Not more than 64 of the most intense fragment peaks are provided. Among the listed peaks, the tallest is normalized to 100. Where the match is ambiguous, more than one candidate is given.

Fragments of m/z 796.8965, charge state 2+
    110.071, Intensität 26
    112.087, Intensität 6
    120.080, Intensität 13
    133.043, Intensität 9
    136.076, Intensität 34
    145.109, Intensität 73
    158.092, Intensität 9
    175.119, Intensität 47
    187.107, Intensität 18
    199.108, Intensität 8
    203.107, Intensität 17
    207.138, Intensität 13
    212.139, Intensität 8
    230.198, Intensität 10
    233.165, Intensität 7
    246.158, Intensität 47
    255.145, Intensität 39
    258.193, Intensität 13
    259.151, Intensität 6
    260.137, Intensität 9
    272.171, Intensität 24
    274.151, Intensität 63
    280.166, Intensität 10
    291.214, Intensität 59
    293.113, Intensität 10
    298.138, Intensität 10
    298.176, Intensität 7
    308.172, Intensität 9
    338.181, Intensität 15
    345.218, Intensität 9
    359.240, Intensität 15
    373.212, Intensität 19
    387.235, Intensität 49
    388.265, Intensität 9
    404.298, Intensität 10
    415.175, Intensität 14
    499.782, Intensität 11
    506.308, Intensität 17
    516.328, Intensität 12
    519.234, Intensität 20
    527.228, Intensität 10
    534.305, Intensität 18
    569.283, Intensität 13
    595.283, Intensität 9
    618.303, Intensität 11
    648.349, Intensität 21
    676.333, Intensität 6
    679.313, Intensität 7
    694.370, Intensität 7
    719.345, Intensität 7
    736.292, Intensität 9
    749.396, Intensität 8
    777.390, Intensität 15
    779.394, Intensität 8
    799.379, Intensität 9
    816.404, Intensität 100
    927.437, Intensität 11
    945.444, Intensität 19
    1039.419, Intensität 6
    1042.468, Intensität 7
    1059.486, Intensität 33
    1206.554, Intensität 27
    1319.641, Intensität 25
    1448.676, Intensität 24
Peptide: (itraq4)-ELFNEPTVSC(cam)PR 0.99
Mods: an iTRAQ 4-plex tag on the N-terminus and carbamidomethylation on C10 | Error: -0.1 ppm | Explained intensity: 66% | Measured neutral mass: 1591.778 Da
Labelled peaks: 112.087 [Imm-R-NH3], 120.080 [Imm-F], 133.043 [Imm-C(cam)], 145.109 [whole tag], 158.092 [y1-NH3], 175.119 [y1], 187.107 [internal VS], 199.108 [internal PT], 246.158 [a1], 255.145 [y2-NH3], 272.171 [y2], 274.151 [b1], 280.166 [internal PTV-H2O], 298.176 [internal PTV], 359.240 [a2], 387.235 [b2], 415.175 [y3-NH3], 506.308 [a3], 519.234 [y4], 534.305 [b3], 618.303 [y5], 648.349 [b4], 719.345 [y6], 749.396 [a5], 777.390 [b5], 799.379 [y7-NH3], 816.404 [y7], 927.437 [y8-H2O], 945.444 [y8], 1042.468 [y9-NH3], 1059.486 [y9], 1206.554 [y10], 1319.641 [y11]

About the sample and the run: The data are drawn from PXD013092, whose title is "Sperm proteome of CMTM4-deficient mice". Organism: Mus musculus. Enzyme: trypsin. The peptides were measured on Q Exactive.